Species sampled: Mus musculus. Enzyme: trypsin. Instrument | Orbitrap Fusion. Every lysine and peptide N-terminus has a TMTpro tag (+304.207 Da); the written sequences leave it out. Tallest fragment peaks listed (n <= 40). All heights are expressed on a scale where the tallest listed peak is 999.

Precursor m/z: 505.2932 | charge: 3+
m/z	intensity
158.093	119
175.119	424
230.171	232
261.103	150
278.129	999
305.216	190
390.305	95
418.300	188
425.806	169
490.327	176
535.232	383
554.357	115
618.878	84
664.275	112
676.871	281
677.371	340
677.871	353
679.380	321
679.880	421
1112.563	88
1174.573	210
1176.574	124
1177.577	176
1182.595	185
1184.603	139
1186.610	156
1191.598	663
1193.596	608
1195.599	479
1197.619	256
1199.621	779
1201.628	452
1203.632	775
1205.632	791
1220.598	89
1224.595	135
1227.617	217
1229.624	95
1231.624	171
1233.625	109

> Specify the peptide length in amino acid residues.
Residue count: 7.

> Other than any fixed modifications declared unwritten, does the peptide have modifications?
No reportable modification.

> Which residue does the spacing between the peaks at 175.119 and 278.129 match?
The match is cysteine (C): gap 103.010, residue mass 103.009.

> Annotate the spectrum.
* 278.13 = y2
* 175.12 = y1
* 535.23 = y4
* 305.22 = whole tag
* 418.30 = b1
* 490.33 = b3²⁺
* 425.81 = b2²⁺
* 261.10 = y2-NH3
* 158.09 = y1-NH3
* 554.36 = b4²⁺
* 664.28 = y5
* 390.31 = a1
* 618.88 = b5²⁺

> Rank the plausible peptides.
LKEQECR 99%

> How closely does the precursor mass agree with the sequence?
With a calculated m/z of 505.2933, the error comes to -0.1 ppm.

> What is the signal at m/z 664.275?
m/z 664.275 is due to y5, that is, the last 5 residues (EQECR), charge 1+.

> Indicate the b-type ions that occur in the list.
b1, b2, b3, b4 and b5.